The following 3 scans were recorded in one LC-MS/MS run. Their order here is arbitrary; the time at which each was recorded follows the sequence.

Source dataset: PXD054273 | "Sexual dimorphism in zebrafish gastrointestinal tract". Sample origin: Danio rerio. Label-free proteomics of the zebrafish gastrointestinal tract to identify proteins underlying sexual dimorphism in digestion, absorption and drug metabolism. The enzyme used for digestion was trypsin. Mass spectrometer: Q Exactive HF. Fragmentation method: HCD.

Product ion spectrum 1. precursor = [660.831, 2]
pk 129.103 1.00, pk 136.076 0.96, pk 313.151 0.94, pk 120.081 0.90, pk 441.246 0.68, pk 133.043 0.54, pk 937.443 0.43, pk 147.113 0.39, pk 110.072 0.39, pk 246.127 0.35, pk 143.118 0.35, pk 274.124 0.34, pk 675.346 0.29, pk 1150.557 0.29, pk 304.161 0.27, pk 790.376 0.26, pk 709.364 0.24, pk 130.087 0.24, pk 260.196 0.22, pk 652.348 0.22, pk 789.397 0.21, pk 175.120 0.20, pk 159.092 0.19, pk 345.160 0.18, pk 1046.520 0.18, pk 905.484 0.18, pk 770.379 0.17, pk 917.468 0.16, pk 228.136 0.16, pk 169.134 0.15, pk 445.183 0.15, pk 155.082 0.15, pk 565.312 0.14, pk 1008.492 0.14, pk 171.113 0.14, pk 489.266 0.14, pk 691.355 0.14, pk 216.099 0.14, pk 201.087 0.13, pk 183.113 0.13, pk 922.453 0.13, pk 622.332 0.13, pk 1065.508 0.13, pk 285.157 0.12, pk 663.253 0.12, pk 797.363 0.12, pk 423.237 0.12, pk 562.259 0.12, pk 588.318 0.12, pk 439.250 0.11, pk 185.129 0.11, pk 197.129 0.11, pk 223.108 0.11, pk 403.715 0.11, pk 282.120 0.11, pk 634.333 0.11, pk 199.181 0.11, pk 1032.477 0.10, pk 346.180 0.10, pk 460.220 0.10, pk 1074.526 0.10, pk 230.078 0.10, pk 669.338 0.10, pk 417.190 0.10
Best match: AVGGVFDISNADR (prob. 99%)
Peak assignments: 120.081 = immonium F, 143.118 = a2, 171.113 = b2, 175.120 = y1, 228.136 = b3, 285.157 = b4, 460.220 = y8-H2O^2, 562.259 = y5, 675.346 = y6, 790.376 = y7, 937.443 = y8, 1150.557 = y11
Eluted at 50.2 min

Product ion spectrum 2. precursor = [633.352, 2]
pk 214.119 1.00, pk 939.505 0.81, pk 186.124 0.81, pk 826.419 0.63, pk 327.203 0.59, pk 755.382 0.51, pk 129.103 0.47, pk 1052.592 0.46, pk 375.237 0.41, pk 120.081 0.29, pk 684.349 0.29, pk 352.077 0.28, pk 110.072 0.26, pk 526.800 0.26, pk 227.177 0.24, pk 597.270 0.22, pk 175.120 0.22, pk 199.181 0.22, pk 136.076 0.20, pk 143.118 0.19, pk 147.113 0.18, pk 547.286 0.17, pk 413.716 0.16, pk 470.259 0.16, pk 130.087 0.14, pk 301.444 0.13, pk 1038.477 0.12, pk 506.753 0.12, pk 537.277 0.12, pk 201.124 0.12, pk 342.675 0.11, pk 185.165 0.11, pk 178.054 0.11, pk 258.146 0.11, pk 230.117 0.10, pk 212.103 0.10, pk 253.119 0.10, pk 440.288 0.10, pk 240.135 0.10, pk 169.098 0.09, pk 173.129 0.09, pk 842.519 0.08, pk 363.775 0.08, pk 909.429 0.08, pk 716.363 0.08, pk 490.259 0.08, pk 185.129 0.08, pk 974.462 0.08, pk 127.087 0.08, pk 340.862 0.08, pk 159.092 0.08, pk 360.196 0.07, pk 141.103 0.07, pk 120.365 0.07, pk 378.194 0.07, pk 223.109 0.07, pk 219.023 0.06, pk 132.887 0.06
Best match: NVIIAAHGN[Deamidated]SLR (prob. 99%)
Peak assignments: 110.072 = immonium H, 173.129 = internal SL-CO, 175.120 = y1, 185.129 = internal IA, 186.124 = a2, 199.181 = internal II-CO, 201.124 = internal SL, 214.119 = b2, 227.177 = internal II, 327.203 = b3, 342.675 = y6^2, 375.237 = y3, 378.194 = y7^2, 413.716 = y8^2, 440.288 = b4, 470.259 = y9^2, 490.259 = y4, 526.800 = y10^2, 547.286 = y5, 684.349 = y6, 755.382 = y7, 826.419 = y8, 939.505 = y9, 1052.592 = y10
Eluted at 21.8 min

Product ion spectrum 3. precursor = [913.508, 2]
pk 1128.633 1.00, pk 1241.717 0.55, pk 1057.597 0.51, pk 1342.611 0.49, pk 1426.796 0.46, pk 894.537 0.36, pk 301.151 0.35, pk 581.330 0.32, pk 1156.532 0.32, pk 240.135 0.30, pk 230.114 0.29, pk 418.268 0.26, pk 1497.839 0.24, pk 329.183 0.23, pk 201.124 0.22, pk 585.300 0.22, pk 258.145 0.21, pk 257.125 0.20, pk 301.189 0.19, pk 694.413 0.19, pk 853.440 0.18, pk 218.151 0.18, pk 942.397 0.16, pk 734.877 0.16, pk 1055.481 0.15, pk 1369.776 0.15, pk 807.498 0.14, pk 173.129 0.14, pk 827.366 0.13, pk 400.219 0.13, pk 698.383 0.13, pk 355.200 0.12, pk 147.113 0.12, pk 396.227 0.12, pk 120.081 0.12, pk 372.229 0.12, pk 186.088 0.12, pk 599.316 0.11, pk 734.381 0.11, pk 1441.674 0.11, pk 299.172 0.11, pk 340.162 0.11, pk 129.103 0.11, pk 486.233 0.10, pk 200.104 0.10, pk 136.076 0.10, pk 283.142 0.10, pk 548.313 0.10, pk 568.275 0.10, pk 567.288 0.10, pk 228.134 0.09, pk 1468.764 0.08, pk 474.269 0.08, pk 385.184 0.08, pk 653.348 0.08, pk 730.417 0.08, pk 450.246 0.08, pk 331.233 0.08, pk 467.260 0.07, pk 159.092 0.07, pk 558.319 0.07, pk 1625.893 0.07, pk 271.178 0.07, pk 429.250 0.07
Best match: VTGAAGQIAYSLLYSIAK (prob. 99%)
Peak assignments: 129.103 = y1-H2O, 136.076 = immonium Y, 147.113 = y1, 173.129 = a2, 186.088 = internal GQ, 200.104 = internal GAA, 201.124 = b2, 218.151 = y2, 230.114 = internal TGA, 240.135 = b3-H2O, 257.125 = internal AGQ, 258.145 = b3, 299.172 = internal GQI, 301.151 = internal TGAA, 301.189 = a4, 329.183 = b4, 331.233 = y3, 400.219 = b5, 418.268 = y4, 567.288 = b7-H2O, 568.275 = b7-NH3, 581.330 = y5, 585.300 = b7, 694.413 = y6, 698.383 = b8, 807.498 = y7, 894.537 = y8, 1057.597 = y9, 1128.633 = y10, 1241.717 = y11, 1369.776 = y12, 1426.796 = y13, 1497.839 = y14, 1625.893 = y16
Eluted at 74.9 min